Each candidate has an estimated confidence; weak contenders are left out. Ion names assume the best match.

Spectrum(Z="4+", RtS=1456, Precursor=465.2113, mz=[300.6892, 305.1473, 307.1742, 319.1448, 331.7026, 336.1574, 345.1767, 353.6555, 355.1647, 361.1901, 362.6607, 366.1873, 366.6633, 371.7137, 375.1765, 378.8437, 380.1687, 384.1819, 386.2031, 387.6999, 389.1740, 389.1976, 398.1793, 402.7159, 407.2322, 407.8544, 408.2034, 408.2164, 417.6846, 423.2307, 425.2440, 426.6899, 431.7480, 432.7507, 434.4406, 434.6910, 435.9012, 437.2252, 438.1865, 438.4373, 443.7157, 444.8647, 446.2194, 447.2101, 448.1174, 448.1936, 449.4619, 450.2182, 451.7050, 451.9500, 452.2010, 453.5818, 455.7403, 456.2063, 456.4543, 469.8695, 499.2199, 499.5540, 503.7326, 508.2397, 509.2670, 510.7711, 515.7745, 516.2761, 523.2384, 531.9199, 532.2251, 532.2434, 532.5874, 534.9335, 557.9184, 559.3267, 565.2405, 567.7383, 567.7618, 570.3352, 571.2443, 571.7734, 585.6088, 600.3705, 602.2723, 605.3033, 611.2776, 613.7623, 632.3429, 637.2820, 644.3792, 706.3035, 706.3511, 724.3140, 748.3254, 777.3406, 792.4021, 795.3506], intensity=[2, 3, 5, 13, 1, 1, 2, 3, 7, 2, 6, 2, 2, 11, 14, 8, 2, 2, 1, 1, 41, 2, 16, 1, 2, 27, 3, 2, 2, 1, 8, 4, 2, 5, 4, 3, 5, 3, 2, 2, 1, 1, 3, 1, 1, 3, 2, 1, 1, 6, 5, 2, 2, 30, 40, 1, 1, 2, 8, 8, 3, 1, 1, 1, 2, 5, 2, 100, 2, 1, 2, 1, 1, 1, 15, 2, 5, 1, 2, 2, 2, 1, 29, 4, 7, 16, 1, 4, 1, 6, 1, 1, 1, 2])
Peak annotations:
- 605.3033: y5
- 706.3511: y6 +T
- 389.1976: y7^2 +A
- 446.2194: y8^2 +N
- 503.7326: y9^2 +D
- 336.1574: y9^3
- 532.2434: y10^2 +G
- 355.1647: y10^3
- 567.7618: y11^2 +A
- 378.8437: y11^3
- 611.2776: y12^2 +S
- 407.8544: y12^3
- 345.1767: b3 +KTD
- 508.2397: b4 +Y
- 637.2820: b5 +E
- 319.1448: b5^2
- 724.3140: b6 +S
- 362.6607: b6^2
- 795.3506: b7 +A
- 398.1793: b7^2
- 426.6899: b8^2 +G
- 571.2443: b16^3
- 523.2384: y10-H2O^2
- 602.2723: y12-H2O^2
- 748.3254: y14-H2O^2
- 706.3035: b6-H2O
- 353.6555: b6-H2O^2
- 389.1740: b7-H2O^2
- 417.6846: b8-H2O^2
- 532.2251: b10-H2O^2
- 567.7383: b11-H2O^2
First choice: KTDYESAGDNATYHGTK
Estimated probability: 99%
Modifications: none
Formula: C78H116N22O31
Monoisotopic mass: 1856.8177 Da
Explained intensity: 59%
Cleavages seen: 11 of 16
Source protein: Catenin delta-2 (Ctnnd2, Q3USD8)
Taxon: Mus musculus
Precursor neutral mass: 1856.816 Da
Residues the ladder does not order: K1-D3, Y13-T16

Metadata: The biological material was derived from Mus musculus. The sample: material: hippocampal synaptosomes; treatment: DSSO cross-linking. Proteolysis was carried out with trypsin. Tandem mass spectra were obtained on LTQ Orbitrap by means of CID fragmentation.